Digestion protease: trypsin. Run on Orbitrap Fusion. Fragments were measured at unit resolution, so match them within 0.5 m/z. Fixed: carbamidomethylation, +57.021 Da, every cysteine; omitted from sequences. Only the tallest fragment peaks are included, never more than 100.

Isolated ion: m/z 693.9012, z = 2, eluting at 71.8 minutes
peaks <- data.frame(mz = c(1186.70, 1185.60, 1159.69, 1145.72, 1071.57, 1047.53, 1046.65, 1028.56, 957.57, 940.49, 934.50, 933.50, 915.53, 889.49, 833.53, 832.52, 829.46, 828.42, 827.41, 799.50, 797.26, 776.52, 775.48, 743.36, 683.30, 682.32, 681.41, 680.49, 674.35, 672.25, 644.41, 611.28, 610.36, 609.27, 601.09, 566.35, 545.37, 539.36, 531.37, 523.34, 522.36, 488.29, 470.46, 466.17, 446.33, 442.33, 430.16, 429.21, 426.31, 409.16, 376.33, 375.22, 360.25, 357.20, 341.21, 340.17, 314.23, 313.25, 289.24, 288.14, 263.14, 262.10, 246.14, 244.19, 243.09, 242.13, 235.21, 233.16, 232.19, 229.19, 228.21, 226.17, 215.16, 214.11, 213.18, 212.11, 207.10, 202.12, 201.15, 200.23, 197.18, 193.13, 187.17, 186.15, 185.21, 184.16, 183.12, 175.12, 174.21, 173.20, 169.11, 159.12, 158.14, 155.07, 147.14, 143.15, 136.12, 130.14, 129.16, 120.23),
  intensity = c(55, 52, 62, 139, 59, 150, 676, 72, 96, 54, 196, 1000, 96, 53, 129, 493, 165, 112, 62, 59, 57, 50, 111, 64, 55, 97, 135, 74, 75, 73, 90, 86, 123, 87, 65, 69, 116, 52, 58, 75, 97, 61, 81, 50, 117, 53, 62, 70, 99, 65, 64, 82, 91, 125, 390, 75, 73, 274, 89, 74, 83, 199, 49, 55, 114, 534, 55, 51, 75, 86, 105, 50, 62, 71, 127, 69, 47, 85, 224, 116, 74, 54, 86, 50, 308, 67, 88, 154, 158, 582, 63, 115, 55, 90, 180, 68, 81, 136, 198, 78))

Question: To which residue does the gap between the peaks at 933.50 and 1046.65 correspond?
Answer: The difference is 113.15, which corresponds to leucine or isoleucine (L/I), residue mass 113.08.

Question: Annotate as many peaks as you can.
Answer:
y2 +GR	232.19
y4 +LT	446.33
y5 +V	545.37
y6 +E	674.35
y7 +T	775.48
y8 +G	832.52
y9 +T	933.50
y10 +I	1046.65
y11 +V	1145.72
b2 +AG	129.16
b3 +I	242.13
b4 +V	341.21
y1-NH3	158.14
y4-NH3	429.21
y9-H2O	915.53
y10-H2O	1028.56
a4	313.25
a5	426.31
y7 M+1	776.52
y8 M+1	833.53
y9 M+1	934.50
y10 M+1	1047.53

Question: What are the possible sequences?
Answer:
#1 AGIVITGTEVLTGR [very high, 99%]

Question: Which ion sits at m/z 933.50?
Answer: m/z: 933.50 | Ion: y9 | Description: the last 9 residues (TGTEVLTGR), charge 1+